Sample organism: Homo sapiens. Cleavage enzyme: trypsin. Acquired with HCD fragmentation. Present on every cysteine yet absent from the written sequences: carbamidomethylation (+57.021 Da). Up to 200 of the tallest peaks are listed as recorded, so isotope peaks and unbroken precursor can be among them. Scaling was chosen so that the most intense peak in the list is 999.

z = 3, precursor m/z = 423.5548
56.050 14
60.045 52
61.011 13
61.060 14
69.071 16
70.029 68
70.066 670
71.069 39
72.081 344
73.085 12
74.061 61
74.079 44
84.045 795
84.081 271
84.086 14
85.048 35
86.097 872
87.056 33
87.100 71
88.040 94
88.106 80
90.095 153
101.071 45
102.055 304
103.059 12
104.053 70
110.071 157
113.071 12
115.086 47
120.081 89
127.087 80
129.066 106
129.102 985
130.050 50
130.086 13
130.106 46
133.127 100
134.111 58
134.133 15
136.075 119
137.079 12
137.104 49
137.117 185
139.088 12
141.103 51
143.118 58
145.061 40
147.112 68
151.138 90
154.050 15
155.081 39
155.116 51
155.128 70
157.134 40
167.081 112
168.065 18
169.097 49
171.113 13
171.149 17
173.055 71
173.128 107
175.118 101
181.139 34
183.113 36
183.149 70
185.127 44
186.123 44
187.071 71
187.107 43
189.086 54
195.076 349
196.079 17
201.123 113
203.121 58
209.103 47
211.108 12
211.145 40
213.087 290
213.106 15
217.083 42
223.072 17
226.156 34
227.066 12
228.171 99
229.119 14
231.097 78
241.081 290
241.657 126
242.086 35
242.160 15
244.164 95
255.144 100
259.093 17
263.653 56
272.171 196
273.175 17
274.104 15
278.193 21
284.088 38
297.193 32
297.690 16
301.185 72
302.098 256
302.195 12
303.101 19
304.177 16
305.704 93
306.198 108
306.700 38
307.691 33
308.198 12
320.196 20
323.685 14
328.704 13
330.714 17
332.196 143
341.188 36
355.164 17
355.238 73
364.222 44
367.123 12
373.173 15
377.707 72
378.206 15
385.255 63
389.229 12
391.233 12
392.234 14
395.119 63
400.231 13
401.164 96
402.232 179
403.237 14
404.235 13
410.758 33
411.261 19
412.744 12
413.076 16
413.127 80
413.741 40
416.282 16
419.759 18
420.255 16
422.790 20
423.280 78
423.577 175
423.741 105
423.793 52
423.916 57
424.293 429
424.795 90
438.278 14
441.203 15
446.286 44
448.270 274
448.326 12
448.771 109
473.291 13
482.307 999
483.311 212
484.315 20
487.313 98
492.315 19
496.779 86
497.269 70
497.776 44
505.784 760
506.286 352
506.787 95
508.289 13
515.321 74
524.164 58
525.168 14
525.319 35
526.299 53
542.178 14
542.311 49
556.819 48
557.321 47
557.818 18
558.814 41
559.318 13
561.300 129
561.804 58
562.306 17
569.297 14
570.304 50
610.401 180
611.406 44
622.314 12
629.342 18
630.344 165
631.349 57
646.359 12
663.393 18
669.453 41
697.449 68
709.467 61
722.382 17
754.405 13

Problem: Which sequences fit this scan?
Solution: EEN[Deamidated]GEVKPLPR (99%)

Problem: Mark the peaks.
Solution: y4 (482.307), Imm-L/I (86.097), Imm-E-H2O (84.045), y9(2+) (505.784), Imm-P (70.066), y9(2+) isotope (506.286), Imm-V (72.081), a1 (102.055), b2-H2O (241.081), y8(2+) (448.270), Imm-K-NH3 (84.081), int EN[Deamidated]G (302.098), y4 isotope (483.311), y2 (272.171), y5 (610.401), y10-H2O(2+) (561.300), y4(2+) (241.657), int EV-CO (201.123), y8(2+) isotope (448.771), y1 (175.118), y2-NH3 (255.144), int VK (228.171), int N[Deamidated]GEV (401.164), y9(2+) 2nd isotope (506.787), y5(2+) (305.704), y9-H2O(2+) (496.779), b4-H2O (413.127), a2 (231.097), y6(2+) (355.238), Imm-L/I isotope (87.100), int N[Deamidated]G (173.055), int GE (187.071), y9-NH3(2+) (497.269), int PL-CO (183.149), y3 (385.255), y6 (709.467), y10-H2O(2+) isotope (561.804), y10(2+) (570.304), y5 isotope (611.406), int PL (211.145), int N[Deamidated]G-CO (145.061), Imm-P isotope (71.069), int EN[Deamidated]G-H2O (284.088), b2-H2O isotope (242.086), Imm-E-H2O isotope (85.048), int KP (226.156), y7-H2O(2+) (410.758), y5-NH3(2+) (297.193), y4 2nd isotope (484.315), int EN[Deamidated]G isotope (303.101), y7-H2O(2+) isotope (411.261), y7(2+) (419.759), y10-H2O(2+) 2nd isotope (562.306), y2 isotope (273.175), b2 (259.093), y4(2+) isotope (242.160), int EV (229.119), a1 isotope (103.059), int PLP (308.198), Imm-V isotope (73.085), int EV-H2O (211.108)